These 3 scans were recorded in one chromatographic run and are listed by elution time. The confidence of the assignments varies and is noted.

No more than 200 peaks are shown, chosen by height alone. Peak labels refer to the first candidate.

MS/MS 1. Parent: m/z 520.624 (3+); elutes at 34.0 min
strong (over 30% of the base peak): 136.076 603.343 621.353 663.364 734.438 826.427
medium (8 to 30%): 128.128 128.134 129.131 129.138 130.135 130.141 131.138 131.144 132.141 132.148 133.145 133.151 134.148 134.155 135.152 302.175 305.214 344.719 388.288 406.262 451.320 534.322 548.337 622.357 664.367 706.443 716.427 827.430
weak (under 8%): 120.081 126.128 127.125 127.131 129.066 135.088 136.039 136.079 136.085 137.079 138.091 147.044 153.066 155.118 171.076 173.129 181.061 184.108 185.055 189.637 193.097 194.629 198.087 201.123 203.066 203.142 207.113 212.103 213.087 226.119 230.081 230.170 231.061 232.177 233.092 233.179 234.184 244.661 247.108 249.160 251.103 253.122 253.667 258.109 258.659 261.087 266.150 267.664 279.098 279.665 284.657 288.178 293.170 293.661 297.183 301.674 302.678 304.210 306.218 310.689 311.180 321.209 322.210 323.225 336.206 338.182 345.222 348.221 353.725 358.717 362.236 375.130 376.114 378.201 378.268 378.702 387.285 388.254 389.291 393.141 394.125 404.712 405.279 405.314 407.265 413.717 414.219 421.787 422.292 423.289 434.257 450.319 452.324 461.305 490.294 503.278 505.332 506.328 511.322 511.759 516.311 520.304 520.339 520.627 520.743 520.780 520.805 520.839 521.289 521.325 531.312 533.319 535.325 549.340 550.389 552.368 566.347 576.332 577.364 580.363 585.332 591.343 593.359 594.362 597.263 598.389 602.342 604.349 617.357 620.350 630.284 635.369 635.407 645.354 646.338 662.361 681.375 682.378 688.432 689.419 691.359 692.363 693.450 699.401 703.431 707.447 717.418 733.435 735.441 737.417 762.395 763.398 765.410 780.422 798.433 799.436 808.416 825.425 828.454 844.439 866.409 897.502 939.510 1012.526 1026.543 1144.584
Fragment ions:
451.320  y1 +K[+304.2071]
566.347  y2 +D
663.364  y3 +D[-18.0106]
826.427  y4 +Y
413.717  y4++
939.510  y5 +I
1026.543  y6 +S
406.262  b1 +[+304.2071]-T
534.322  b2 +Q
621.353  b3 +S
734.438  b4 +I
897.502  b5 +Y
548.337  y2-H2O
645.354  y3-H2O
646.338  y3-NH3
808.416  y4-H2O
404.712  y4-H2O++
516.311  b2-H2O
603.343  b3-H2O
716.427  b4-H2O
717.418  b4-NH3
378.268  a1
506.328  a2
593.359  a3
706.443  a4
520.627  precursor+++
173.129  int(SI-CO)
201.123  int(SI)
233.092  int(YD[-18.0106]-CO)
261.087  int(YD[-18.0106])
376.114  int(YD[-18.0106]D)
136.076  imm Y
305.214  tag ion
126.128  tag reporter
127.125  tag reporter
127.131  tag reporter
128.128  tag reporter
128.134  tag reporter
129.131  tag reporter
129.138  tag reporter
130.135  tag reporter
130.141  tag reporter
131.138  tag reporter
131.144  tag reporter
132.141  tag reporter
132.148  tag reporter
133.145  tag reporter
133.151  tag reporter
134.148  tag reporter
134.155  tag reporter
135.152  tag reporter
137.079  imm Y iso1
306.218  tag ion iso1
407.265  b1 iso1
414.219  y4++ iso1
452.324  y1 iso1
535.325  b2 iso1
549.340  y2-H2O iso1
594.362  a3 iso1
604.349  b3-H2O iso1
622.357  b3 iso1
664.367  y3 iso1
707.447  a4 iso1
735.441  b4 iso1
827.430  y4 iso1
Putative peptide: [+304.2071]-TQSIYD[-18.0106]DK[+304.2071] - fair; [+304.2071]-TQSIYDD[-18.0106]K[+304.2071] - speculative
The doubt is over which residue is modified.

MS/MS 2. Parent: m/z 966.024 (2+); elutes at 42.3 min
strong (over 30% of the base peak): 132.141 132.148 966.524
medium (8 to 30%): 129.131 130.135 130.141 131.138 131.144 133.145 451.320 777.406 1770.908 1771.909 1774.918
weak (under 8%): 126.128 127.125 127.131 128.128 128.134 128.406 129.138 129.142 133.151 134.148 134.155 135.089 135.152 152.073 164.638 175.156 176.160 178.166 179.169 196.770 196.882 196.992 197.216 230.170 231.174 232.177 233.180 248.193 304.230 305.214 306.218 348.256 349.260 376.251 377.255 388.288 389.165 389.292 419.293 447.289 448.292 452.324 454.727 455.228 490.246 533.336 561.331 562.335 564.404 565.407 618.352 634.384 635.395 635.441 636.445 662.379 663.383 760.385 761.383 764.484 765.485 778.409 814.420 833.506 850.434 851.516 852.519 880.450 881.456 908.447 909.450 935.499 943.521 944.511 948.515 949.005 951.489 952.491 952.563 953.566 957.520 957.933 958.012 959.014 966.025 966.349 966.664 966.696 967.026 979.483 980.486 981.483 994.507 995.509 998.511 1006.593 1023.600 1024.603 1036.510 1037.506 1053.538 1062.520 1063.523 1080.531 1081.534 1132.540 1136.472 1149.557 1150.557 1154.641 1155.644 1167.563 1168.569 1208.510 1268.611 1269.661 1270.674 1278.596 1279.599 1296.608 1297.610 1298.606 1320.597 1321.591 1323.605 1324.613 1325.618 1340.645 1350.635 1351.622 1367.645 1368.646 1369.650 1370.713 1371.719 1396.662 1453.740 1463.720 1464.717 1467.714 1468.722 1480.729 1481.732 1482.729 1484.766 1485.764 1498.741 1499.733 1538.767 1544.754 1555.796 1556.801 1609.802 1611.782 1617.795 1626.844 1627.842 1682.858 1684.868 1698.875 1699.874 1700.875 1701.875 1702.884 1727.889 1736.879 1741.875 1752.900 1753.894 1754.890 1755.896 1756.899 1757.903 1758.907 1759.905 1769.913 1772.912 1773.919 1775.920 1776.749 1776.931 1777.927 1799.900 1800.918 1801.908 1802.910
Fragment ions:
451.320  y1 +K[+304.2071]
564.404  y2 +L
635.441  y3 +A
764.484  y4 +E
851.516  y5 +S
952.563  y6 +T
1023.600  y7 +A
1154.641  y8 +M
1269.661  y9 +D
1370.713  y10 +T
1484.766  y11 +N
1555.796  y12 +A
376.251  b1 +[+304.2071]-A
447.289  b2 +A
561.331  b3 +N
662.379  b4 +T
777.406  b5 +D
908.447  b6 +M
979.483  b7 +A
1080.531  b8 +T
1167.563  b9 +S
1296.608  b10 +E
1367.645  b11 +A
1480.729  b12 +L
833.506  y5-H2O
1538.767  y12-NH3
760.385  b5-NH3
1062.520  b8-H2O
1149.557  b9-H2O
1278.596  b10-H2O
348.256  a1
419.293  a2
533.336  a3
634.384  a4
880.450  a6
951.489  a7
1268.611  a10
966.025  precursor++
389.165  int(ATSE)
305.214  tag ion
126.128  tag reporter
127.125  tag reporter
127.131  tag reporter
128.128  tag reporter
128.134  tag reporter
129.131  tag reporter
129.138  tag reporter
129.142  tag reporter
130.135  tag reporter
130.141  tag reporter
131.138  tag reporter
131.144  tag reporter
132.141  tag reporter
132.148  tag reporter
133.145  tag reporter
133.151  tag reporter
134.148  tag reporter
134.155  tag reporter
135.152  tag reporter
306.218  tag ion iso1
349.260  a1 iso1
377.255  b1 iso1
448.292  b2 iso1
452.324  y1 iso1
562.335  b3 iso1
565.407  y2 iso1
636.445  y3 iso1
663.383  b4 iso1
761.383  b5-NH3 iso1
765.485  y4 iso1
778.409  b5 iso1
852.519  y5 iso1
881.456  a6 iso1
909.450  b6 iso1
953.566  y6 iso1
980.486  b7 iso1
981.483  b7 iso2
1024.603  y7 iso1
1081.534  b8 iso1
1150.557  b9-H2O iso1
Putative peptide: [+304.2071]-AANTDMATSEALK[+304.2071] - firm
Formula: C69[13C]14H141N17[15N]4O28S | Source protein: Dynamin-1-like protein (Dnm1l, Q8K1M6) | Species: Mus musculus

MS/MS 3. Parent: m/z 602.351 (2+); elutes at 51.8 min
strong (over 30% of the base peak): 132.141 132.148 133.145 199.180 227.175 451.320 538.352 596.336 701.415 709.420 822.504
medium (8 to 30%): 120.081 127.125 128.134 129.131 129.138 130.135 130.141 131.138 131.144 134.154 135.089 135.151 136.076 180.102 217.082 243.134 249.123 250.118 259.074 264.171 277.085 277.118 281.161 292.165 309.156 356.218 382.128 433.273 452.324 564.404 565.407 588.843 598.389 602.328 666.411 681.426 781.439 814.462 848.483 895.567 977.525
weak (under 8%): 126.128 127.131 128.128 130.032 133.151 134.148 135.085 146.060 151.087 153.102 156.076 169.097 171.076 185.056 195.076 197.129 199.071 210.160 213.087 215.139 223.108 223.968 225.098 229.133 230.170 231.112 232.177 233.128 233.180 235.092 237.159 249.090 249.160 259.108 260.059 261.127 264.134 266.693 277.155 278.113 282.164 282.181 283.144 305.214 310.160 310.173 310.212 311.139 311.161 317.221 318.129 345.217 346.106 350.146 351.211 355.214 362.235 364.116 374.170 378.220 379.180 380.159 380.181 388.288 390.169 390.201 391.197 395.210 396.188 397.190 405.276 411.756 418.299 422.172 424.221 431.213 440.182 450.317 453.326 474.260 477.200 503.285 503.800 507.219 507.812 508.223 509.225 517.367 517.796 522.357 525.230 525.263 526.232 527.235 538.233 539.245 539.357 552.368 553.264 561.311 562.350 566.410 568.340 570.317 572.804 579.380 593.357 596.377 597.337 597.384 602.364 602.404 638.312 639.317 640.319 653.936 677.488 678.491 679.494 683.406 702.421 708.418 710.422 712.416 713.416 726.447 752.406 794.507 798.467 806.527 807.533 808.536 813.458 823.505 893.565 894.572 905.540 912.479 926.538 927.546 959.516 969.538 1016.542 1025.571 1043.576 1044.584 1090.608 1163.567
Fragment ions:
451.320  y1 +K[+304.2071]
538.352  y2 +S
701.415  y3 +Y
848.483  y4 +F
977.525  y5 +E
1090.608  y6 +L
227.175  b2 +IL
356.218  b3 +E
503.285  b4 +F
683.406  y3-H2O
959.516  y5-H2O
199.180  a2
390.201  int(LEF)
422.172  int(EFY-H2O)
440.182  int(EFY)
553.264  int(LEFY)
120.081  imm F
136.076  imm Y
305.214  tag ion
126.128  tag reporter
127.125  tag reporter
127.131  tag reporter
128.128  tag reporter
128.134  tag reporter
129.131  tag reporter
129.138  tag reporter
130.135  tag reporter
130.141  tag reporter
131.138  tag reporter
131.144  tag reporter
132.141  tag reporter
132.148  tag reporter
133.145  tag reporter
133.151  tag reporter
134.148  tag reporter
134.154  tag reporter
135.151  tag reporter
452.324  y1 iso1
453.326  y1 iso2
539.357  y2 iso1
702.421  y3 iso1
Putative peptide: ILEFYSK[+304.2071] - good
Formula: C52[13C]7H91N9[15N]2O15 | Source protein: Protein O-GlcNAcase (Oga, Q9EQQ9) | Species: Mus musculus

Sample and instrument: Material from Mus musculus was analysed. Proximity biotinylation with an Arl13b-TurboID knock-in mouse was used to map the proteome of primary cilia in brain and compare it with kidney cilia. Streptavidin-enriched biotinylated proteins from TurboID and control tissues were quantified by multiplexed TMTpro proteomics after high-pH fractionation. Conditions of this sample: extract: streptavidin-enriched biotinylated proteins; fraction: fraction 4. Protein cleavage by trypsin. Frag. method: HCD.